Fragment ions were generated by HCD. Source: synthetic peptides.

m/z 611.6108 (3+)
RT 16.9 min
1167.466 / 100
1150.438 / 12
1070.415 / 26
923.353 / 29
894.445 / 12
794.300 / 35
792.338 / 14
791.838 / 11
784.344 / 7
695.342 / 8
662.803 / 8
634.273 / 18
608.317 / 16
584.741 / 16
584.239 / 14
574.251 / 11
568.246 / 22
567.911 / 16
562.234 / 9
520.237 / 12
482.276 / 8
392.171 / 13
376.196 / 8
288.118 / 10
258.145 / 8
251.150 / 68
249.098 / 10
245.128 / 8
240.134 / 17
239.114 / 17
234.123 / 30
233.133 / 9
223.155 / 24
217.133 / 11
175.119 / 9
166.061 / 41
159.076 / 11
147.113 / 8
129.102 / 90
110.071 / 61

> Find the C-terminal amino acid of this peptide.
Arginine (R).

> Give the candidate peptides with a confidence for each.
1) IHTGEKPFEC[+57.0215]NQC[+57.0215]GR	0.99

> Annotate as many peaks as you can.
{"y9": 1167.466, "b2": 251.150, "Imm-H": 110.071, "y6": 794.300, "y7": 923.353, "y8": 1070.415, "a2": 223.155, "y5": 634.273, "internal HT": 239.114, "internal EK-18": 240.134, "y9^2 isotope": 584.741, "y9^2": 584.239, "b13-18^2": 792.338, "y3": 392.171, "y4": 520.237, "y9-17": 1150.438, "internal TG": 159.076, "y13^2": 791.838, "internal PF-28": 217.133, "internal TGE": 288.118, "y1": 175.119, "internal PF": 245.128, "internal EK": 258.145}